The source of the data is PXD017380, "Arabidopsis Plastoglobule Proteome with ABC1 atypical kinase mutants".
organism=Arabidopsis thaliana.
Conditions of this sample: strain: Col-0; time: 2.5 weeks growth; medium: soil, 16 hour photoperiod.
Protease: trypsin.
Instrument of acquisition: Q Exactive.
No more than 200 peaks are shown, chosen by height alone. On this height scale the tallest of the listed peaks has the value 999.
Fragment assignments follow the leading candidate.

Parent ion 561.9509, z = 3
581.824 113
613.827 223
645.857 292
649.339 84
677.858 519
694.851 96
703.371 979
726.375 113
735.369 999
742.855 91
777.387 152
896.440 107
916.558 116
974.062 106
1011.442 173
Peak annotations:
y8: 916.558
y10²⁺ +YM[Oxidation]: 613.827
y11²⁺ +A: 649.339
y12²⁺ +G: 677.858
y13²⁺ +D: 735.369
y10-CH4SO²⁺: 581.824
y12-CH4SO²⁺: 645.857
y13-CH4SO²⁺: 703.371
y13-H2O²⁺: 726.375
Top hit: DVDGAYM[Oxidation]TKVD[Methyl]LQAK, less likely, 20%; DVDGAYM[Oxidation]TK[Methyl]VDLQAK, less likely, 15%